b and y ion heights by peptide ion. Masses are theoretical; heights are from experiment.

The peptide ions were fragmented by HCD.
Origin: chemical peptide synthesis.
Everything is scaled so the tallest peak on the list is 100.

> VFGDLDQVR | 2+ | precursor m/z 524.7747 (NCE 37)
175.119 19 y1
247.144 10 b2
274.187 4 y2
304.166 1 b3
373.196 1 y6^2
402.246 27 y3
517.273 13 y4
630.357 41 y5
745.384 12 y6
802.405 100 y7
949.474 27 y8

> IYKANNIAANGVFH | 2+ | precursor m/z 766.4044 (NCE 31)
156.077 100 y1
277.155 7 b2
303.145 29 y2
459.235 7 y4
476.287 9 b4
573.278 7 y5
628.331 19 y12^2
644.315 9 y6
704.373 6 b6
709.862 4 y13^2
715.352 14 y7
828.436 6 y8
942.479 6 y9
1056.522 8 y10
1127.559 14 y11
1255.654 5 y12
1376.732 8 b13

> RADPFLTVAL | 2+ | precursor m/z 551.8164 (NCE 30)
132.102 37 y1
203.139 89 y2
294.150 5 b5^2
302.207 6 y3
343.172 35 b3
350.692 15 b6^2
401.216 52 b7^2
403.255 3 y4
440.225 8 b4
450.751 3 b8^2
486.269 6 b9^2
587.294 47 b5
700.378 56 b6
801.425 100 b7
900.494 68 b8
971.531 27 b9